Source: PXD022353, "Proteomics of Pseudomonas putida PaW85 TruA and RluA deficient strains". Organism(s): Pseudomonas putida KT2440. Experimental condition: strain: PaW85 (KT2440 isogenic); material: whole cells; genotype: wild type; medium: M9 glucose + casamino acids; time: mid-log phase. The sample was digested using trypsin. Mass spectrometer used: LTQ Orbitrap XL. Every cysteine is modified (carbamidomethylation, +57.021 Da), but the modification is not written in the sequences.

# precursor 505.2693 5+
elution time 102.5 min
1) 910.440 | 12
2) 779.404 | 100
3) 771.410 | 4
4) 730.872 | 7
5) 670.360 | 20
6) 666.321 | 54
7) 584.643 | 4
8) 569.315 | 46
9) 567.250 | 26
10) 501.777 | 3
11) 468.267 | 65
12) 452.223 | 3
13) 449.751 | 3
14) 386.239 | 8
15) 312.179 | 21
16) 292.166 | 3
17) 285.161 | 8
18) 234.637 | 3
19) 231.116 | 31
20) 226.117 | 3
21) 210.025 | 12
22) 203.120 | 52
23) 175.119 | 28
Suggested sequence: KYPQVLDRVHGVTEETTTGVHR (90%)
Mods: none; Mass error: +2.5 ppm; Explained intensity: 39%; Protein match: Adenosylhomocysteinase (ahcY, A5WA09); Taxon: Pseudomonas putida; Precursor neutral mass: 2521.310 Da
Interpreted peaks:
y1 175.119
y4++ 234.637
y5++ 285.161
b2 292.166
y2 312.179
y4 468.267
y5 569.315
b15+++ 584.643
y6 670.360
y7 771.410